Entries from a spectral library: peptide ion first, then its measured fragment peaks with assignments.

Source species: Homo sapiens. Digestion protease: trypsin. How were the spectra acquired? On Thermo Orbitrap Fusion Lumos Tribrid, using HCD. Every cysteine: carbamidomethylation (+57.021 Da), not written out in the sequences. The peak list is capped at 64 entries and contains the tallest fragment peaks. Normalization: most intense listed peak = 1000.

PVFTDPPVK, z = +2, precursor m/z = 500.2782
84.044 (15)  84.081 (58)(imm(K-NH3))  86.096 (172)  98.060 (14)  102.055 (13)  110.071 (31)  120.081 (99)(imm(F))  126.055 (19)
129.102 (62)(y1-H2O+)  130.086 (48)(y1-NH3+)  131.118 (41)  136.075 (47)  144.081 (31)  147.113 (88)(y1+)  167.081 (10)  167.118 (12)(internal PP-CO)
169.133 (708)(a2+)  175.119 (16)  178.269 (12)  178.288 (19)  195.112 (22)(internal PP)  197.128 (263)(b2+)  208.097 (11)  215.139 (28)
219.148 (25)(internal VF-CO)  225.122 (15)  231.112 (16)  242.149 (15)  246.180 (28)(y2+)  247.144 (21)(internal VF)  266.186 (19)  294.180 (79)(internal PPV)
312.191 (135)  317.219 (29)  325.223 (10)(y3-H2O+)  343.233 (158)(y3+)  344.196 (30)(b3+)  346.138 (26)(internal FTD-H2O)  364.149 (36)(internal FTD)  422.275 (65)(y4-H2O+)
427.233 (12)(b4-H2O+)  435.239 (17)  440.286 (1000)(y4+)  446.258 (23)  461.202 (12)(internal FTDP)  542.259 (23)(b5-H2O+)  558.258 (10)  559.342 (14)
560.269 (54)(b5+)  656.356 (19)(y6+)  657.326 (28)(b6+)  759.421 (38)  803.427 (69)(y7+)  870.460 (12)  902.492 (20)(y8+)
Match confidence: 99%

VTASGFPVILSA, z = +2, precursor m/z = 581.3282
86.091 (50)  86.096 (1000)(imm(L/I))  110.071 (73)  115.086 (44)  120.080 (346)(imm(F))  128.107 (78)  136.075 (241)  143.118 (219)
158.092 (48)  159.076 (118)(y2-H2O+)  169.133 (209)(internal PV-CO)  171.113 (54)  173.128 (322)(a2+)  175.118 (172)  177.086 (579)(y2+)  178.270 (120)
178.289 (67)  183.112 (126)(b2-H2O+)  197.128 (283)(internal PV)  199.180 (130)(internal IL-CO)  201.123 (372)(b2+)  219.149 (52)  227.175 (84)(internal IL)  254.148 (59)(b3-H2O+)
272.133 (45)  272.162 (41)(b3+)  274.187 (133)  281.421 (44)  290.170 (71)(y3+)  292.128 (57)(internal SGF)  296.198 (61)(internal ILS-H2O)  298.140 (45)
310.212 (264)(internal PVI)  314.207 (59)(internal ILS)  330.669 (83)  335.169 (55)  380.200 (43)  385.219 (53)  393.480 (40)  395.297 (41)
402.245 (189)  403.239 (154)  423.295 (72)(internal PVIL)  429.285 (41)  436.217 (41)  446.204 (89)  464.215 (103)  515.331 (175)
518.257 (96)  527.259 (51)  535.288 (69)(a6+)  545.270 (173)(b6-H2O+)  559.288 (50)  563.282 (224)(b6+)  628.414 (59)  631.343 (68)
642.331 (50)  660.336 (61)(b7+)  715.446 (220)  731.403 (72)(a8+)  741.382 (68)  750.245 (81)  759.401 (109)(b8+)  849.312 (44)
Match confidence: 99%

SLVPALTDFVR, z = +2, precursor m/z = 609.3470
86.096 (1000)(imm(L/I))  92.551 (80)  93.914 (77)  103.789 (66)  103.841 (72)  110.071 (151)  115.499 (72)  120.081 (482)(imm(F))
130.050 (194)  136.076 (223)  141.102 (163)(internal PA-CO)  143.117 (124)  147.076 (333)  149.624 (96)  169.097 (253)(internal PA)  173.128 (864)(a2+)
175.118 (210)(y1+)  178.266 (249)  178.285 (633)  185.164 (189)  190.123 (141)  201.123 (800)(b2+)  294.147 (242)  355.071 (348)
357.176 (138)  396.311 (126)  421.259 (260)(y3+)  459.758 (216)(y8++)  474.271 (154)  550.028 (124)  592.312 (166)  637.330 (415)(y5+)
750.413 (386)(y6+)  821.453 (398)(y7+)  918.504 (667)(y8+)  1206.843 (129)
Match confidence: 99%

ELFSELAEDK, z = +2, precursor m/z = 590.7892
86.096 (288)(imm(L/I))  99.044 (25)  102.055 (58)(a1+)  103.575 (24)  108.607 (21)  109.621 (20)  110.071 (103)  120.066 (29)
120.080 (1000)(imm(F))  120.089 (20)  121.680 (24)  127.546 (25)  128.733 (27)  129.102 (133)(y1-H2O+)  130.087 (66)(y1-NH3+)  133.043 (32)
136.076 (58)  143.118 (35)  147.113 (113)(y1+)  155.069 (106)  157.075 (48)  162.897 (34)  168.036 (35)  171.076 (63)
178.284 (191)  197.128 (276)  199.071 (132)  207.113 (107)(internal FS-CO)  215.139 (801)(a2+)  217.079 (45)  217.099 (53)(internal FS-H2O)  225.123 (90)(b2-H2O+)
226.118 (42)  235.107 (80)(internal FS)  243.133 (159)(b2+)  244.128 (50)(y2-H2O+)  262.139 (275)(y2+)  274.186 (50)  276.710 (39)  288.139 (36)
316.115 (35)(internal AED)  330.166 (116)(internal SEL)  337.973 (46)  346.139 (111)(internal FSE-H2O)  364.153 (46)(internal FSE)  373.173 (151)(y3-H2O+)  383.195 (44)  391.181 (139)(y3+)
394.235 (35)  401.204 (69)(internal SELA)  405.224 (33)  418.358 (38)  429.194 (38)  462.220 (351)(y4+)  575.304 (306)(y5+)  587.185 (42)
704.347 (143)(y6+)  708.345 (49)  791.380 (351)(y7+)  938.444 (150)(y8+)  1022.461 (42)  1037.871 (43)
Match confidence: 99%

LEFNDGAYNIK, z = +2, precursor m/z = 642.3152
95.452 (29)  98.606 (25)  100.796 (37)  101.070 (38)  102.055 (139)(imm(E))  109.165 (36)  110.071 (211)  120.080 (762)(imm(F))
129.102 (196)(y1-H2O+)  130.050 (37)  130.065 (90)  130.086 (155)(y1-NH3+)  133.042 (71)  136.075 (240)(imm(Y))  136.292 (48)  136.482 (37)
139.049 (43)  147.112 (194)(y1+)  148.060 (101)  153.102 (56)  155.118 (118)  159.077 (63)  159.091 (175)  175.119 (120)
178.053 (68)  178.282 (400)  181.095 (53)  187.109 (60)  197.129 (65)  215.139 (1000)(a2+)  217.098 (83)  219.115 (239)
231.113 (105)  235.091 (116)  243.133 (570)(b2+)  244.093 (55)(internal DGA)  244.133 (74)  247.110 (147)  249.125 (69)  258.146 (66)
260.196 (152)(y2+)  262.118 (72)(internal FN)  278.114 (212)(internal YN)  320.172 (110)  346.179 (94)  348.168 (73)  357.213 (137)(y3-NH3+)  358.136 (88)(internal NDGA)
374.240 (213)(y3+)  406.170 (66)(internal GAYN)  476.227 (87)  520.275 (75)(y4-NH3+)  537.302 (248)(y4+)  551.262 (54)  608.345 (124)(y5+)  634.288 (83)
665.361 (403)(y6+)  780.387 (239)(y7+)  866.488 (169)  877.412 (87)  894.428 (172)(y8+)  1009.142 (59)  1039.529 (70)  1041.495 (127)(y9+)
Match confidence: 99%